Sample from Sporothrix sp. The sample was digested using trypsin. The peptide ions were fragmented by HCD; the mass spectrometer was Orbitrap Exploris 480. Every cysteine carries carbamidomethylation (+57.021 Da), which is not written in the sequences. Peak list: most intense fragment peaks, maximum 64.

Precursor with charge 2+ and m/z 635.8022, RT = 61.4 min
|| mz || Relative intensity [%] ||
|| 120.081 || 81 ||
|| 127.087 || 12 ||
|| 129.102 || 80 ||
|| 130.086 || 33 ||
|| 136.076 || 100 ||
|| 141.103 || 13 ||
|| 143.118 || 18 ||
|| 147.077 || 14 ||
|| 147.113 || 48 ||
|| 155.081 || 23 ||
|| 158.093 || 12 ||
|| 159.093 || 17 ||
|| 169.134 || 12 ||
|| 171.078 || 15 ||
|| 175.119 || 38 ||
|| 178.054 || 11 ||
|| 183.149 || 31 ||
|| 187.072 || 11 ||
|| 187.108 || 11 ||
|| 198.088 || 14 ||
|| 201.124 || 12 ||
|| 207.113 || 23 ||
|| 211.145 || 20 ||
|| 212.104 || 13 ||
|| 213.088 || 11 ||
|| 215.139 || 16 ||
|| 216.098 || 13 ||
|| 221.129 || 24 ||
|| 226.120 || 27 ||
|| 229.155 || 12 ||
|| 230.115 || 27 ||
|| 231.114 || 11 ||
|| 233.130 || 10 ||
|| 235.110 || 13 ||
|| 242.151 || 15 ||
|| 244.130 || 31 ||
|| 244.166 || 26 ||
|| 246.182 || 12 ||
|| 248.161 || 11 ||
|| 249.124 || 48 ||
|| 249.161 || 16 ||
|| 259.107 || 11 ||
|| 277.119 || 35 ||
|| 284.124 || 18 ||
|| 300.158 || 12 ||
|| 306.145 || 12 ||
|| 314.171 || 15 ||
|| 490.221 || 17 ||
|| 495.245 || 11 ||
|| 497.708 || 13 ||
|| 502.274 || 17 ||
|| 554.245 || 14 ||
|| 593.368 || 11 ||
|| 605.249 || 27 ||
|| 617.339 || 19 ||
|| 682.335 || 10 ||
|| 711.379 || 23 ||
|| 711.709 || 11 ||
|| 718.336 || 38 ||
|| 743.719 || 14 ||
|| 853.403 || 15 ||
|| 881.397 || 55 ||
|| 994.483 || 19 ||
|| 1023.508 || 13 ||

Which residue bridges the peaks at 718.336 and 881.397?
The gap is 163.061, which matches tyrosine (Y), residue mass 163.063.

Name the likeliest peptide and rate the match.
- EFIYIDEEGR: 99%

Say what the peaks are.
  120.08 imm. F
  136.08 imm. Y
  158.09 y1-NH3
  175.12 y1
  249.12 a2
  259.11 b2-H2O
  277.12 b2
  490.22 y4
  605.25 y5
  718.34 y6
  881.40 y7
  994.48 y8

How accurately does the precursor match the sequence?
By calculation the m/z is 635.8011, which means an error of +1.7 ppm.